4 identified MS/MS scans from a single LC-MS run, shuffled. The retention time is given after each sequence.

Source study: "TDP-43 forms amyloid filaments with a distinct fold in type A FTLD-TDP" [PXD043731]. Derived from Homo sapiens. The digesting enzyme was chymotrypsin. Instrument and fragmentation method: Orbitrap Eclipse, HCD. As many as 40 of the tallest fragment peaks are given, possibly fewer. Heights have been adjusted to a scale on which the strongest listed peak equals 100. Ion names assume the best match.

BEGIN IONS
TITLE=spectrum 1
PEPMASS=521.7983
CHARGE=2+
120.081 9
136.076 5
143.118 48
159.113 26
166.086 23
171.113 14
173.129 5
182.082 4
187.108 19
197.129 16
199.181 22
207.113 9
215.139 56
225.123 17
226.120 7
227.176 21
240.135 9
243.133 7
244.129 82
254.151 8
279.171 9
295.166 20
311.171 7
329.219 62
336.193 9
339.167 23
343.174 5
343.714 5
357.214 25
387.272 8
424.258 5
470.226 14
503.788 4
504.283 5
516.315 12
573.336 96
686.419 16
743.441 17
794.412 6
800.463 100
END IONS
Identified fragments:
143.12 → int. LG-CO
171.11 → int. LG
215.14 → a2
225.12 → b2-H2O
243.13 → b2
339.17 → b4-H2O
343.17 → int. GER
343.71 → y6^2+
387.27 → y3
516.32 → y4
573.34 → y5
686.42 → y6
743.44 → y7
794.41 → b8-H2O
800.46 → y8
Peptide: ELGGLGERVL (99%)
Eluted at 61.0 min

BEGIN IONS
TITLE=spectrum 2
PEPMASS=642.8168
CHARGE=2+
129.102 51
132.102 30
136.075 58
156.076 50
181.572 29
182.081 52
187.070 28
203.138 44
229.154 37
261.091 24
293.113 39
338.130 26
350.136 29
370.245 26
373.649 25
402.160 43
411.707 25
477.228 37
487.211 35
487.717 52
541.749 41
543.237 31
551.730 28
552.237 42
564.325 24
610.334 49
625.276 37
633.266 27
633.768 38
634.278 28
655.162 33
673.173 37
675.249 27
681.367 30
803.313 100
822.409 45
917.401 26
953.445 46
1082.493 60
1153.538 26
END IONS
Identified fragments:
132.10 → y1
203.14 → y2
411.71 → b7^2+
477.23 → b8^2+
541.75 → b9^2+
564.33 → b5
822.41 → b7
953.45 → b8
1082.49 → b9
1153.54 → b10
Peptide: HKGIQEEMEAL (99%)
Eluted at 45.8 min

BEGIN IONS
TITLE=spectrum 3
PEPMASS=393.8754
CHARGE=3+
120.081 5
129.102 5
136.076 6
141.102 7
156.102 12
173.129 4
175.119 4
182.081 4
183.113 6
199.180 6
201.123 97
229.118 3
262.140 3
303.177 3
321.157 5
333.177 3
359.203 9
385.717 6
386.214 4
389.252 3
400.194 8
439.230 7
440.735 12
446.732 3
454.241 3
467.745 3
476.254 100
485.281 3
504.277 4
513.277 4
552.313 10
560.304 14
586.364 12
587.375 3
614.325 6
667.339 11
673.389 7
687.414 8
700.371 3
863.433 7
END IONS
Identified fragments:
136.08 → Y immonium
182.08 → y1
201.12 → a2
229.12 → b2
321.16 → y2-NH3
400.19 → int. AGRD
439.23 → y3
440.74 → y7^2+
467.75 → y8-NH3^2+
476.25 → y8^2+
485.28 → a5
513.28 → b5
552.31 → y4
667.34 → y5
863.43 → y7-NH3
Peptide: DIAGRDITRY (99%)
Eluted at 32.0 min

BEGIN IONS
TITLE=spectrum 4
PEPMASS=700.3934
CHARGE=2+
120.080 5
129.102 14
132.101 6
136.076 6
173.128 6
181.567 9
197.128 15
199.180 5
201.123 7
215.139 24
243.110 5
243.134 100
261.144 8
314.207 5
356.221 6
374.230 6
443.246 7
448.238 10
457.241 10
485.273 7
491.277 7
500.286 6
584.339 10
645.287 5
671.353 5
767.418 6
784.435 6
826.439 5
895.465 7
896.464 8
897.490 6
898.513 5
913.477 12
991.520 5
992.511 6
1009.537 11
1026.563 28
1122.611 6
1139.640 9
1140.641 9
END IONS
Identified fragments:
132.10 → y1
173.13 → int. SL-CO
201.12 → int. SL
215.14 → a2
243.11 → int. NQ
243.13 → b2
261.14 → y2
314.21 → int. SLL
356.22 → y3-H2O
374.23 → y3
448.24 → b8-H2O^2+
457.24 → b8^2+
485.27 → b4
584.34 → b5
826.44 → b7
895.47 → b8-H2O
897.49 → y8-H2O
913.48 → b8
1009.54 → b9-NH3
1026.56 → b9
1122.61 → b10-NH3
1139.64 → b10
1140.64 → y10-NH3
Peptide: LEKNVNQSLLEL (99%)
Eluted at 72.1 min